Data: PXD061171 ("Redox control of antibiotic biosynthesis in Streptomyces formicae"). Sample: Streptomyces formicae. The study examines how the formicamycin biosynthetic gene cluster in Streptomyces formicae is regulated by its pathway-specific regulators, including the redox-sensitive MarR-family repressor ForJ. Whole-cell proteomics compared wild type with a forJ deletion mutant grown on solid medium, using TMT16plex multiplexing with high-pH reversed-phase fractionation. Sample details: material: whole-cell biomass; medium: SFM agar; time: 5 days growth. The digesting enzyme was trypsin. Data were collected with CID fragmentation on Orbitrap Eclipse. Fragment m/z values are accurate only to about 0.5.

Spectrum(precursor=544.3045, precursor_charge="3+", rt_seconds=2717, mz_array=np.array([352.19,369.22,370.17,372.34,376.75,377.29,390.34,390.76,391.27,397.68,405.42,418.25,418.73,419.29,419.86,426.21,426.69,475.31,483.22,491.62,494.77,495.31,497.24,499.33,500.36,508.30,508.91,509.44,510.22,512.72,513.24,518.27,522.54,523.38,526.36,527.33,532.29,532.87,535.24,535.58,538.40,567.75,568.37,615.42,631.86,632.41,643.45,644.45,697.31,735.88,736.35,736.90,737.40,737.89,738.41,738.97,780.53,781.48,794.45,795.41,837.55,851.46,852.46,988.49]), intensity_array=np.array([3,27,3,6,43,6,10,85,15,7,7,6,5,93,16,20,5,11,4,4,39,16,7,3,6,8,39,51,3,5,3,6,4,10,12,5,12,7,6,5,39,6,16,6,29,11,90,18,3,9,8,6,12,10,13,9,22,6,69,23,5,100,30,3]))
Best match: [TMTpro]-LGPAHGPEAQPPR
Est. probability: 99%
Not ruled out: -
PTMs: a TMTpro tag on the N-terminus
Chemical formula: C66[13C]7H116N20[15N]2O20
Mass error: +0.3 ppm
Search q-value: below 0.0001
Source protein: Trehalase (KY5_1677, A0A291Q5C8)
Location: 54-66
Species: Streptomyces formicae
Residues the ladder does not order: P3-A4, P11-R13
Fragment matches: 369.22 = y(3) | 497.24 = y(4) | 568.37 = y(5) | 697.31 = y(6) | 794.45 = y(7) | 397.68 = y(7)++ | 851.46 = y(8) | 426.21 = y(8)++ | 988.49 = y(9) | 494.77 = y(9)++ | 418.25 = b(1) | 475.31 = b(2) | 643.45 = b(4) | 780.53 = b(5) | 390.76 = b(5)++ | 837.55 = b(6) | 419.29 = b(6)++ | 532.29 = b(8)++ | 631.86 = b(10)++ | 352.19 = y(3)-NH3 | 523.38 = b(8)-H2O++ | 390.34 = a(1) | 615.42 = a(4) | 538.40 = parent-H2O+++ | 370.17 = y(3) iso1 | 644.45 = b(4) iso1 | 781.48 = b(5) iso1 | 795.41 = y(7) iso1 | 852.46 = y(8) iso1